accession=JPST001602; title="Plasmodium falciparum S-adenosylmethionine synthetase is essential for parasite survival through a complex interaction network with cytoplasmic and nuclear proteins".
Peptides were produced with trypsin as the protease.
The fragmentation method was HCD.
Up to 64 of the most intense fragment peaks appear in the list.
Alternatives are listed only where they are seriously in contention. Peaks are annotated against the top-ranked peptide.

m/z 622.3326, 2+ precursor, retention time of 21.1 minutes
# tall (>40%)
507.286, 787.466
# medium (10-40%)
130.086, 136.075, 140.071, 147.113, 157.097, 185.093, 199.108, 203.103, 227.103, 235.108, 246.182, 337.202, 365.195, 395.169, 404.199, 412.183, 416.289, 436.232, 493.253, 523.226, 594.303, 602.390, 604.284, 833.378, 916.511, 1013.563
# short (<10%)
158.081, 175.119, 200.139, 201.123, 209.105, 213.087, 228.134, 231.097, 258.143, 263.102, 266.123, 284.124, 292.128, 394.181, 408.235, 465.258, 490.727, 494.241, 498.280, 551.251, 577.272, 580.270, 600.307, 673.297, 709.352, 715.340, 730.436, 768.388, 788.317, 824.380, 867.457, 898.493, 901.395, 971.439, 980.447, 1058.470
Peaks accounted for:
130.086,y1-NH3
147.113,y1
157.097,internal VG
199.108,internal TP
203.103,a2
213.087,b2-H2O
227.103,internal PE
231.097,b2
246.182,y2
284.124,internal PEG
412.183,internal PEGQ
416.289,y4
498.280,y10-H2O(2+)
507.286,y10(2+)
602.390,y6
787.466,y8
898.493,y9-H2O
916.511,y9
1013.563,y10
Peptide candidates:
- ETPEGQSVGLVK: 99%
Mods: none; Chemical formula: C53H90N14O20; Mass error: +4.1 ppm; Intensity explained: 51%; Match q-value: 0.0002; Neutral mass: 1242.651 Da; Residues the ladder does not order: E1-T2, G5-Q6, S7-V8, G9-L10